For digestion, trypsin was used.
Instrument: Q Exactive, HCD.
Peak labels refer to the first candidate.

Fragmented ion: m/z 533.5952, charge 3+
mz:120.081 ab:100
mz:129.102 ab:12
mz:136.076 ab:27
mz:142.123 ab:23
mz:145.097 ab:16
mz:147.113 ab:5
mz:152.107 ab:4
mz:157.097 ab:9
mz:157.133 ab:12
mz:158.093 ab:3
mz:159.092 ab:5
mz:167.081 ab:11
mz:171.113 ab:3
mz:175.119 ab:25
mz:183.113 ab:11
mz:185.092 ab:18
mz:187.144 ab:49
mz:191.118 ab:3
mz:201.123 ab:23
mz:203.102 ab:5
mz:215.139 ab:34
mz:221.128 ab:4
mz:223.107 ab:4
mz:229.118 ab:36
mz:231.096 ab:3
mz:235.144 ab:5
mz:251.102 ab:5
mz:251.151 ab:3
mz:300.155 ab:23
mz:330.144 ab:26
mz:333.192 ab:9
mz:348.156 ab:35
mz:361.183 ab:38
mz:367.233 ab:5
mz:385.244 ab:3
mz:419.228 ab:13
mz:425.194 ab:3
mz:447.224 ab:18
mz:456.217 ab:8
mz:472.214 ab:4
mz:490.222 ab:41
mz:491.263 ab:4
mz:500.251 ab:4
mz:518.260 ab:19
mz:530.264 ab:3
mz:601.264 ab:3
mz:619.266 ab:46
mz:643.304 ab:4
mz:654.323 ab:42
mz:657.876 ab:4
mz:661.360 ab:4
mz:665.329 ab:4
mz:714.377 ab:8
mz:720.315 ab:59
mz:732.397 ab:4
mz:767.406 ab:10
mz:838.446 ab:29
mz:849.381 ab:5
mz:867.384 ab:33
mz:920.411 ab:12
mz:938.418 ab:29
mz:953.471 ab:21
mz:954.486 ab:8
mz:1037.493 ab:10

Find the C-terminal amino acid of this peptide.
R (arginine).

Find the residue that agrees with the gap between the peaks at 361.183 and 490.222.
The spacing of 129.039 matches glutamate (E), whose residue mass is 129.043.

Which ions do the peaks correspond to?
y(1) +R (175.12); y(3) +GE (361.18); y(4) +E (490.22); y(5) +E (619.27); y(6) +T (720.32); y(7) +F (867.38); y(8) +A (938.42); y(9) +V (1037.49); b(2) +IT (215.14); b(6) (661.36); b(7) +A (732.40); y(1)-17 (158.09); y(4)-18 (472.21); y(5)-18 (601.26); y(7)-18 (849.38); y(7)-18^2 (425.19); y(8)-18 (920.41); b(7)-18 (714.38); a(2) (187.14); internal-PS-28 (157.10); internal-PS-18 (167.08); internal-VA (171.11); internal-PS (185.09); internal-TE-28 (203.10); internal-SY-28 (223.11); internal-TE (231.10); internal-SY (251.10); internal-PSY-18 (330.14); internal-PSY (348.16); internal-VAFT (419.23); internal-PSYV (447.22); internal-PSYVA (518.26); internal-PSYVAF (665.33); imm(F) (120.08); imm(Y) (136.08)

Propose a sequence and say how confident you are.
ITPSYVAFTEEGER
Chance of being right: 99%
Likely co-fragmented peptide: LDAIYGTWK/2 at m/z 533.78, with y(1) (147.11); b(2) (229.12); b(3) (300.16); y(2) (333.19); y(4) (491.26); y(5) (654.32); y(6) (767.41); y(7) (838.45); y(8) (953.47)